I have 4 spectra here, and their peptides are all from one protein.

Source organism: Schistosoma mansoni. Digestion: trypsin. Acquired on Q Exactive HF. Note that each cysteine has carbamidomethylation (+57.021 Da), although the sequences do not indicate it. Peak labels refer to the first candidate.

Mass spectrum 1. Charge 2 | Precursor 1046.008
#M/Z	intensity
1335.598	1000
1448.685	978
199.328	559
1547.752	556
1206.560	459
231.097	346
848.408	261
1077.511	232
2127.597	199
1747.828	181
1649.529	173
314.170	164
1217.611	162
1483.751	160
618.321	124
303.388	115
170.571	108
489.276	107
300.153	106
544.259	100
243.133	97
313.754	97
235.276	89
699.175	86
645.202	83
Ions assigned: 489.276 [y4]; 618.321 [y5 +E]; 848.408 [y7 +TE]; 1077.511 [y9 +TQ]; 1206.560 [y10 +E]; 1335.598 [y11 +E]; 1448.685 [y12 +L]; 1547.752 [y13 +V]; 1747.828 [y15 +EA]; 231.097 [b2 +TE]; 544.259 [b5 +LEA]; 243.133 [internal EL]; 300.153 [internal EAV]; 314.170 [internal LEA]
Possible peptides:
  TELEAVLEETQTEESNLR (prob. 99%)

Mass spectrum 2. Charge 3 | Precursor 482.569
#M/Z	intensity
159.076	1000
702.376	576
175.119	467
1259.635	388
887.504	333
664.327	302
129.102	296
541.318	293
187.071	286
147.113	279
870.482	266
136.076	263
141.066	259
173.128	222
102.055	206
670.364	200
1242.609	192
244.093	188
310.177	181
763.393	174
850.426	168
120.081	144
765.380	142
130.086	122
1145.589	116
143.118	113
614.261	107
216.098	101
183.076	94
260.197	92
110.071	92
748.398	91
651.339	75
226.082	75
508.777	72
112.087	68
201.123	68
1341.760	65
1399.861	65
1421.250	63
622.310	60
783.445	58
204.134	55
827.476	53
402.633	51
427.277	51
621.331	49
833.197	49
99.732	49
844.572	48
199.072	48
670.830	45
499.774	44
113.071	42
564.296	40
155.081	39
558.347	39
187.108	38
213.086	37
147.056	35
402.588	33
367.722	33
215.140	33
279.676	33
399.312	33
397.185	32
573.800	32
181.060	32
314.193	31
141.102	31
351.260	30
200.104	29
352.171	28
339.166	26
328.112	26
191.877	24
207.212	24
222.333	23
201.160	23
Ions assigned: 175.119 [y1 +R]; 558.347 [y4 +NLR]; 279.676 [y4²⁺]; 887.504 [y7 +SLE]; 508.777 [y8²⁺ +E]; 1145.589 [y9 +E]; 1259.635 [y10 +N]; 187.071 [b2 +DA]; 314.193 [y2-NH3]; 427.277 [y3-NH3]; 541.318 [y4-NH3]; 670.364 [y5-NH3]; 783.445 [y6-NH3]; 870.482 [y7-NH3]; 499.774 [y8-H2O²⁺]; 564.296 [y9-H2O²⁺]; 1242.609 [y10-NH3]; 159.076 [a2]; 102.055 [imm. E]; 112.087 [imm. R-NH3]
Possible peptides:
  DANEESLENLRR (prob. 99%)

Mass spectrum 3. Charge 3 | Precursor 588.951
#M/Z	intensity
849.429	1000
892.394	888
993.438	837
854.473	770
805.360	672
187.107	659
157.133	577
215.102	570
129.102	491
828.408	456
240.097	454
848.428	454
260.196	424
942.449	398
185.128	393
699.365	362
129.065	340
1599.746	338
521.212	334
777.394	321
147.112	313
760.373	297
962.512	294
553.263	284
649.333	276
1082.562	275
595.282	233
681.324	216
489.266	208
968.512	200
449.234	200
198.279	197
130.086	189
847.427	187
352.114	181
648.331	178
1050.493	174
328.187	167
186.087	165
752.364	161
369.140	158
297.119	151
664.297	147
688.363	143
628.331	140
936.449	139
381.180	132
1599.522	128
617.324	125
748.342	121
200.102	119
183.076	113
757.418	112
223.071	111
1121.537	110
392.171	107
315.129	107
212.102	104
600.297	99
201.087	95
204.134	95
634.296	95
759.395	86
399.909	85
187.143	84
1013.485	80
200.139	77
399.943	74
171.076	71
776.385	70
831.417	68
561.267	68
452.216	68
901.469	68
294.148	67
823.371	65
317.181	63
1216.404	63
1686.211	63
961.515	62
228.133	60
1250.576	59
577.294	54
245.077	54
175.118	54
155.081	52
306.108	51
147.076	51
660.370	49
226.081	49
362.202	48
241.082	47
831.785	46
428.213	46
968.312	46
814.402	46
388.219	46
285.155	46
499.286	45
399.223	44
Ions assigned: 147.112 [y1 +K]; 294.148 [y2 +M[Oxidation]]; 381.180 [y3 +S]; 452.216 [y4 +A]; 553.263 [y5 +T]; 681.324 [y6 +Q]; 752.364 [y7 +A]; 499.286 [b4]; 628.331 [b5 +E]; 699.365 [b6 +A]; 828.408 [b7 +E]; 942.449 [b8 +N]; 1013.485 [b9 +A]; 129.102 [y1-H2O]; 130.086 [y1-NH3]; 317.181 [y3-CH4SO]; 388.219 [y4-CH4SO]; 489.266 [y5-CH4SO]; 617.324 [y6-CH4SO]; 664.297 [y6-NH3]; 688.363 [y7-CH4SO]; 759.395 [y8-CH4SO]
Possible peptides:
  KQLEEAENAAQTASM[Oxidation]K (prob. 99%)

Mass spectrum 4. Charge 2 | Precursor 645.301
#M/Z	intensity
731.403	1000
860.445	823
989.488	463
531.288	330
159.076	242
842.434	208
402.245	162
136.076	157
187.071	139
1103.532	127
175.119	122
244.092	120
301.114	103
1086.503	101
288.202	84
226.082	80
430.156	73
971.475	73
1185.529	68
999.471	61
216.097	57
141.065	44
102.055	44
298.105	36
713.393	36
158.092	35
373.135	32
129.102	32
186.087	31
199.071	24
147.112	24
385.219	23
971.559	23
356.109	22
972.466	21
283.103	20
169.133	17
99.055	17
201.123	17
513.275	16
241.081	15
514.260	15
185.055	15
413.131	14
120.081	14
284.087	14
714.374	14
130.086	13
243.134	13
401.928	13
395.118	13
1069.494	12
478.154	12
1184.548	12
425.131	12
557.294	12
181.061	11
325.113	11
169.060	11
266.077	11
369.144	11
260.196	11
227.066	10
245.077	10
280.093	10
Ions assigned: 175.119 [y1 +R]; 288.202 [y2 +L]; 402.245 [y3 +N]; 531.288 [y4 +E]; 731.403 [y6 +SL]; 860.445 [y7 +E]; 989.488 [y8 +E]; 1103.532 [y9 +N]; 187.071 [b2 +DA]; 301.114 [b3 +N]; 430.156 [b4 +E]; 158.092 [y1-NH3]; 385.219 [y3-NH3]; 513.275 [y4-H2O]; 514.260 [y4-NH3]; 713.393 [y6-H2O]; 714.374 [y6-NH3]; 842.434 [y7-H2O]; 971.475 [y8-H2O]; 972.466 [y8-NH3]; 1086.503 [y9-NH3]; 169.060 [b2-H2O]; 283.103 [b3-H2O]; 284.087 [b3-NH3]; 413.131 [b4-NH3]; 159.076 [a2]; 186.087 [internal AN]; 201.123 [internal SL]; 216.097 [internal NE-CO]; 226.082 [internal NE-H2O]; 243.134 [internal LE]; 244.092 [internal NE]; 373.135 [internal NEE]; 102.055 [imm. E]
Possible peptides:
  DANEESLENLR (prob. 99%)

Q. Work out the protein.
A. Paramyosin (A0A3Q0KEE5).

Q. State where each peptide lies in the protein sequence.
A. DANEESLENLR (102-112), DANEESLENLRR (102-113), TELEAVLEETQTEESNLR (373-390), KQLEEAENAAQTASMK (803-818).

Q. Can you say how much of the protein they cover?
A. 5% of the protein: 46 of 932 residues.